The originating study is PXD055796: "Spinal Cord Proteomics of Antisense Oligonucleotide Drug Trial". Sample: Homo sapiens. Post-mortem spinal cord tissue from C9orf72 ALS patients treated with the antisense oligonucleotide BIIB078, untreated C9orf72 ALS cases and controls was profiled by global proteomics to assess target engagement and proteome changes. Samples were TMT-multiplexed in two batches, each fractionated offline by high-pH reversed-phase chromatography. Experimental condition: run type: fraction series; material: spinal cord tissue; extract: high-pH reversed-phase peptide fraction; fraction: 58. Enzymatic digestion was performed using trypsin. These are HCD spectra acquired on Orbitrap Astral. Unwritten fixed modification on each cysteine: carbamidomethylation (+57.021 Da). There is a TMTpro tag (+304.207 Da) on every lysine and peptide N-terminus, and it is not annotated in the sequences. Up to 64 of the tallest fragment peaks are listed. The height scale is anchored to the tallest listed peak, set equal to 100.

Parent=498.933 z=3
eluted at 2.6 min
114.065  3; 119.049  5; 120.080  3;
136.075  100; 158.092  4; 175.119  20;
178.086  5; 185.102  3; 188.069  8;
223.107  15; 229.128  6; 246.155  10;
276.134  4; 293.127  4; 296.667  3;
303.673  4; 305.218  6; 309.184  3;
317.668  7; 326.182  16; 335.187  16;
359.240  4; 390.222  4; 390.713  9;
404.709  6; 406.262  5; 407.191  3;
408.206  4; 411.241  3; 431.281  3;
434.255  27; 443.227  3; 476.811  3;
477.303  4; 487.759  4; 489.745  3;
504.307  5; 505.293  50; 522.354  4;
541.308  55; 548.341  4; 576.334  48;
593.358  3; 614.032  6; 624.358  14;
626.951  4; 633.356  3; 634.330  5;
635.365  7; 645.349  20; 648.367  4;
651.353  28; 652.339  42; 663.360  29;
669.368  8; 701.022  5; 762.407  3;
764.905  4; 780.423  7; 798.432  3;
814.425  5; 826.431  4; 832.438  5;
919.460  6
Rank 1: EAASYQE(-h2o)ALAR
Estimated probability: 0.90
Mods: dehydration on E7 | Explained intensity: 75% | Bond coverage: 9 of 10 | Taxon: Homo sapiens | Precursor neutral mass: 1493.777 Da | Stretches of unproven order: E7-A8
Fragment matches: 136.075 [imm(Y)], 541.308 [y5], 505.293 [b2], 576.334 [b3], 652.339 [y6-NH3], 663.360 [b4], 651.353 [y6-H2O], 434.255 [b1], 175.119 [y1], 645.349 [b4-H2O], 326.182 [y6-H2O 2+], 335.187 [y6 2+], 246.155 [y2], 669.368 [y6], 635.365 [a4], 229.128 [y2-NH3], 919.460 [y8], 832.438 [y7], 406.262 [a1], 814.425 [y7-H2O], 548.341 [a3], 408.206 [y7-NH3 2+], 826.431 [b5], 477.303 [a2], 359.240 [y3], 158.092 [y1-NH3], 798.432 [a5]